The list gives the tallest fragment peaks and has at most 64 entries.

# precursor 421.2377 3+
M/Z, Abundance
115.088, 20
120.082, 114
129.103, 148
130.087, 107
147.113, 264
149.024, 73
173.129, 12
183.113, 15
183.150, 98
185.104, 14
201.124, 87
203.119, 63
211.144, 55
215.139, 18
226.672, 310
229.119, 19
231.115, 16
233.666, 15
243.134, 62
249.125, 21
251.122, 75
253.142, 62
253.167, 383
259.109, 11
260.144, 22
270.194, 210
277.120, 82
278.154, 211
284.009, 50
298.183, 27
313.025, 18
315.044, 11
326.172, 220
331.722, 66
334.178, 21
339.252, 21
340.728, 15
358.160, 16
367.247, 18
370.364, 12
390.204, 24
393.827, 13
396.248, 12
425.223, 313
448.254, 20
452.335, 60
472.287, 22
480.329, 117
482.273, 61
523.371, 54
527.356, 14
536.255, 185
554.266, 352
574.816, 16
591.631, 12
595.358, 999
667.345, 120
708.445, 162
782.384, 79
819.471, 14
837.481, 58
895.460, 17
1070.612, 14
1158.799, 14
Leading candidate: LRPLDIEFMK [low] or LRPLDLEFMK [low]
The I/L forms fit the peaks equally well.
Peaks accounted for, taking the likeliest candidate:
| m/z | ion |
|---|---|
| 147.113 | y1 |
| 278.154 | y2 |
| 425.223 | y3 |
| 554.266 | y4 |
| 667.345 | y5 |
| 334.178 | y5++ |
| 782.384 | y6 |
| 895.460 | y7 |
| 574.816 | y9++ |
| 270.194 | b2 |
| 367.247 | b3 |
| 480.329 | b4 |
| 595.358 | b5 |
| 298.183 | b5++ |
| 708.445 | b6 |
| 837.481 | b7 |
| 129.103 | y1-H2O |
| 130.087 | y1-NH3 |
| 260.144 | y2-H2O |
| 536.255 | y4-H2O |
| 253.167 | b2-NH3 |
| 819.471 | b7-H2O |
| 339.252 | a3 |
| 452.335 | a4 |
| 183.150 | internal PL-CO |
| 201.124 | internal LD-CO |
| 211.144 | internal PL |
| 215.139 | internal IE-CO |
| 229.119 | internal LD |
| 243.134 | internal IE |
| 249.125 | internal EF-CO |
| 259.109 | internal EF-H2O |
| 277.120 | internal EF |
| 326.172 | internal PLD |
| 358.160 | internal DIE |
| 390.204 | internal IEF |
| 482.273 | internal RPLD |
| 120.082 | imm(F) |

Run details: Sampled organism(s): Homo sapiens. The fragmentation method was HCD.